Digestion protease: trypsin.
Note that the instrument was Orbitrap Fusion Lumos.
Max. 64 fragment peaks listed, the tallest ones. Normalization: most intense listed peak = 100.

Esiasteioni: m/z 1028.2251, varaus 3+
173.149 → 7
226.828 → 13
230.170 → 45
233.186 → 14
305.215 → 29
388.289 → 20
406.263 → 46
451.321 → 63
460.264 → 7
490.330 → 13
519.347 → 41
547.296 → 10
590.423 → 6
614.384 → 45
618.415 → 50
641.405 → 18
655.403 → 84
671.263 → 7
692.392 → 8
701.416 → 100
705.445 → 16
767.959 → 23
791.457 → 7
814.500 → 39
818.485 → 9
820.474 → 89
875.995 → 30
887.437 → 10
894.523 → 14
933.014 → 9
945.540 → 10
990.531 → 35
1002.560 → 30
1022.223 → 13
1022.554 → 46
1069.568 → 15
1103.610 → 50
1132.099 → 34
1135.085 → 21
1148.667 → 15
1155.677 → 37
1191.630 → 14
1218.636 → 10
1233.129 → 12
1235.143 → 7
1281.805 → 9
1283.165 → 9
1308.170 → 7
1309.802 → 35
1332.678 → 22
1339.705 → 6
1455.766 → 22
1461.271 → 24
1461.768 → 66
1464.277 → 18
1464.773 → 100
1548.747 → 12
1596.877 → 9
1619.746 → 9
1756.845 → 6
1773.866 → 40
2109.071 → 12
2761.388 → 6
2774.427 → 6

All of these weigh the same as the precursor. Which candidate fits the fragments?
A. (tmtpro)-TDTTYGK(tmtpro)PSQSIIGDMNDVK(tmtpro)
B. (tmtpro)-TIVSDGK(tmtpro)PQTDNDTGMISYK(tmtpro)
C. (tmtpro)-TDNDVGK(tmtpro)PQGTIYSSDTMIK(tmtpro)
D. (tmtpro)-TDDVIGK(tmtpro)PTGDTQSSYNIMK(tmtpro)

It is B, (tmtpro)-TIVSDGK(tmtpro)PQTDNDTGMISYK(tmtpro).

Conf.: 99%
Marked peaks:
701.416 y3
820.474 b5
655.403 b7++
451.321 y1
618.415 b3
1103.610 y7
406.263 b1
1022.554 p-NH3+++
614.384 y2
519.347 b2
1773.866 y13
814.500 y4
1309.802 b7
990.531 b13++
1132.099 y15++
875.995 b11++
1002.560 y6
305.215 whole tag
767.959 b9++
1332.678 y9
1135.085 b16++
705.445 b4
1069.568 b15++
1191.630 b17++
1022.223 p-H2O+++
490.330 int GK(tmtpro)
1233.129 y17++
1548.747 y11
945.540 y5
887.437 y13++
1218.636 y8
818.485 b10++
1281.805 a7
933.014 b12++
692.392 int SDGK(tmtpro)
671.263 int PQTDND
1308.170 b19-NH3++
1235.143 b18++
590.423 a3
1756.845 y13-NH3